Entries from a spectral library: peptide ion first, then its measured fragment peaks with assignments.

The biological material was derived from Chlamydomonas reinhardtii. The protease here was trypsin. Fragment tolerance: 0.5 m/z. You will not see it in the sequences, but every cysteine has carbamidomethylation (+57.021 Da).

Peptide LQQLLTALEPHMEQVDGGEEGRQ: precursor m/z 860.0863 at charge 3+
483.34	10	b_4
533.29	22	?
596.41	14	b_5
696.41	10	?
732.38	13	y_7
738.66	33	?
739.56	11	?
768.52	10	b_7
773.82	11	?
780.09	12	?
785.07	70	y_14++
786.00	10	?
816.87	8	?
819.14	8	?
824.70	15	?
832.66	10	?
833.73	9	?
840.24	12	?
841.11	33	?
842.24	49	?
843.16	9	?
847.46	14	y_8
848.50	18	?
849.47	24	y_15++
850.56	12	?
906.13	48	y_16++
907.03	11	?
918.15	9	?
922.46	15	?
936.28	9	?
937.35	37	?
938.22	10	?
941.74	49	y_17++
942.54	11	?
952.31	18	?
953.09	10	?
961.81	22	?
962.70	12	?
963.52	13	?
982.75	13	?
991.98	54	y_18++
992.59	77	?
993.51	25	?
994.50	8	?
1010.64	13	b_9
1012.78	18	?
1013.82	53	?
1014.77	68	?
1015.59	25	?
1043.18	13	?
1044.18	15	?
1045.13	8	?
1048.77	67	y_19++
1049.61	15	?
1081.71	16	?
1096.33	32	?
1097.10	14	?
1105.29	45	y_20++
1106.09	8	?
1160.33	17	?
1161.21	23	?
1167.77	10	?
1169.31	100	y_21++
1170.17	28	?
Conf.: very strong, 99%

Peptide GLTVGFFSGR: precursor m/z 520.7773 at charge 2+
232.18	3	y_2
254.22	4	b_3-H2O
272.12	6	b_3
284.22	2	?
319.14	4	y_3
325.29	3	?
353.19	15	b_4-H2O
354.26	2	?
371.22	8	b_4
410.27	5	b_5-H2O
427.22	3	?
428.35	6	b_5
435.83	17	y_8++
447.58	2	?
453.54	3	?
454.45	93	?
458.86	3	?
466.29	16	y_4
467.42	6	y_4 isotope
481.73	5	?
490.64	3	?
496.46	3	?
502.61	45	?
503.36	29	?
504.32	4	?
505.34	8	?
508.32	4	?
509.02	8	?
509.71	2	?
510.39	4	?
511.10	6	?
511.96	100	precursor-H2O++
514.01	5	?
539.43	8	?
544.82	5	?
547.52	3	?
557.31	5	b_6-H2O
558.46	4	?
559.16	5	?
575.34	6	b_6
585.65	4	?
588.38	4	?
592.94	4	?
595.97	8	?
600.04	5	?
603.99	5	?
607.89	3	?
611.32	6	?
613.33	12	y_5
614.31	3	y_5 isotope
617.90	3	?
622.50	3	?
642.81	3	?
653.30	4	y_6-NH3
670.34	34	y_6
671.35	12	y_6 isotope
680.77	4	?
681.45	6	?
704.43	2	b_7-H2O
713.54	2	?
722.52	3	b_7
769.42	9	y_7
770.36	6	?
870.52	5	y_8
Conf.: very strong, 99%

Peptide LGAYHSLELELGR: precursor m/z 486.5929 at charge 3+
169.15	6	?
217.19	7	?
232.14	4	y_2
245.12	9	?
288.22	4	?
294.29	4	?
302.28	3	?
345.24	17	y_3
346.23	29	?
347.21	13	?
348.26	13	?
358.07	8	?
416.31	15	?
417.30	3	?
422.45	3	?
424.20	3	?
433.72	5	?
436.41	7	b_8++
451.36	3	?
465.59	6	?
466.43	4	?
468.23	13	?
469.14	4	?
470.07	3	?
471.09	4	?
472.50	8	?
474.30	14	y_4
475.10	9	?
477.14	4	?
479.00	4	?
514.42	13	?
515.37	4	?
518.86	57	?
542.66	28	?
547.16	100	?
557.46	8	b_10++
558.38	3	?
559.08	3	?
577.95	30	?
579.07	3	?
580.14	4	?
587.36	8	y_5
588.37	3	y_5 isotope
605.89	4	?
608.66	3	?
614.44	3	?
620.70	6	?
627.35	4	?
629.51	4	?
632.90	7	?
635.53	3	?
638.82	17	?
639.48	10	?
644.59	17	y_11++
664.04	8	?
671.99	6	?
672.82	21	y_12++
673.48	21	?
685.24	4	?
691.23	7	?
716.41	3	y_6
779.12	3	?
871.48	6	b_8
872.49	3	b_8 isotope
Conf.: very strong, 99%

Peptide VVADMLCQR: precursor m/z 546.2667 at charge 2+
171.08	16	a_2
199.15	27	b_2
242.08	9	?
270.27	8	b_3
303.17	8	y_2
327.23	7	?
367.19	33	b_4-H2O
368.15	7	b_4-H2O isotope
370.26	5	?
385.18	10	b_4
417.27	5	?
440.29	8	?
447.22	18	y_7++
447.83	11	?
463.26	37	y_3
464.29	10	y_3 isotope
471.65	7	?
472.46	5	?
494.14	6	?
496.93	8	y_8++
511.02	6	?
516.30	17	b_5
517.28	7	b_5 isotope
528.37	14	?
529.41	12	?
530.26	6	?
537.47	58	precursor-H2O++
538.34	18	?
539.08	12	?
570.74	24	?
571.42	7	?
576.36	26	y_4
577.33	10	y_4 isotope
582.58	6	?
594.18	9	?
595.33	6	?
599.71	11	?
609.54	6	?
613.89	6	?
616.79	5	?
618.53	100	?
619.50	19	?
627.44	5	?
629.40	21	b_6
630.34	9	b_6 isotope
631.86	40	?
634.32	7	?
638.10	6	?
656.36	9	?
657.33	10	?
658.15	8	?
690.47	5	?
707.37	13	y_5
708.43	7	y_5 isotope
739.51	32	?
789.40	6	b_7
822.39	25	y_6
823.44	14	y_6 isotope
833.49	13	?
834.45	7	?
893.46	92	y_7
894.43	55	y_7 isotope
895.42	20	?
917.45	5	b_8
Conf.: very strong, 99%

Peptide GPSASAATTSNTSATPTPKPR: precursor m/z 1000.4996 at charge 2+
497.36	24	y_4
524.38	14	b_7-H2O
625.34	13	b_8-H2O
695.48	100	y_6
696.49	34	y_6 isotope
796.58	54	y_7
797.54	26	y_7 isotope
844.78	25	y_17++
867.50	27	y_8
876.62	13	?
880.61	11	?
928.67	13	?
937.25	17	?
946.53	11	?
952.32	20	?
954.65	34	y_9
955.64	23	y_9 isotope
958.05	13	?
959.87	16	?
960.72	16	?
961.57	15	?
962.48	15	?
964.08	17	?
968.22	30	?
969.33	40	?
970.23	38	?
971.41	18	?
973.61	21	?
974.66	26	?
978.76	59	?
979.64	26	?
982.90	57	?
983.66	33	?
987.41	11	?
991.81	59	precursor-H2O++
992.62	18	?
1055.73	21	y_10
1056.73	13	y_10 isotope
1064.07	11	?
1119.09	11	?
1159.01	14	?
1169.70	36	y_11
1170.77	25	y_11 isotope
1179.27	12	?
1187.55	12	b_14-NH3
1212.24	12	?
1256.81	60	y_12
1257.80	50	y_12 isotope
1258.83	14	?
1287.74	15	b_15-H2O
1288.64	12	?
1357.87	66	y_13
1358.85	46	y_13 isotope
1359.81	13	?
1441.92	12	?
1458.92	71	y_14
1459.94	57	y_14 isotope
1460.86	19	?
1529.89	38	y_15
1530.86	49	?
1531.85	13	?
1600.90	16	y_16
1601.97	19	y_16 isotope
1729.97	11	?
Conf.: very strong, 99%